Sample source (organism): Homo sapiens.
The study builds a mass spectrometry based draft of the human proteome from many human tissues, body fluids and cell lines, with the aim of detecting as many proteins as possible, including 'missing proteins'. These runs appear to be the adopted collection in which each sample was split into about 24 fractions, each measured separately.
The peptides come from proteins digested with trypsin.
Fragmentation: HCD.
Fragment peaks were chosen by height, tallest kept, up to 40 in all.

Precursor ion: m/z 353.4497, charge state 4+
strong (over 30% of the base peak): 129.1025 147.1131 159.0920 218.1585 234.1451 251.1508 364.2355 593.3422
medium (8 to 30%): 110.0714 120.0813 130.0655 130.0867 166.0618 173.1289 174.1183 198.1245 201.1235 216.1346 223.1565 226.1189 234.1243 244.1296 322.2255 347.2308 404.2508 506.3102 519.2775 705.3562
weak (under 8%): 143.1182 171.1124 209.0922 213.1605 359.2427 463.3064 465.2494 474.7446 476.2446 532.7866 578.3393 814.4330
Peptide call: IHLVDKWN(deam)GLSK
Certainty: 0.99
Calculated monoisotopic mass: 1409.7667 Da
Matched intensity: 72%
Bond coverage: 9 of 11
Organism: Homo sapiens
Neutral mass: 1409.770 Da
Residues the ladder does not order: I1-H2, D5-K6
Assignments: 147.1131 = y(1) | 234.1451 = y(2) | 347.2308 = y(3) | 174.1183 = y(3)^2+ | 404.2508 = y(4) | 519.2775 = y(5) | 705.3562 = y(6) | 474.7446 = y(8)^2+ | 251.1508 = b(2) | 364.2355 = b(3) | 463.3064 = b(4) | 532.7866 = b(9)^2+ | 129.1025 = y(1)-H2O | 130.0867 = y(1)-NH3 | 216.1346 = y(2)-H2O | 223.1565 = a(2) | 143.1182 = internal GL-CO | 171.1124 = internal GL | 173.1289 = internal LS-CO | 201.1235 = internal LS | 213.1605 = internal LV | 244.1296 = internal DK | 465.2494 = internal HLVD | 110.0714 = imm. H | 159.0920 = imm. W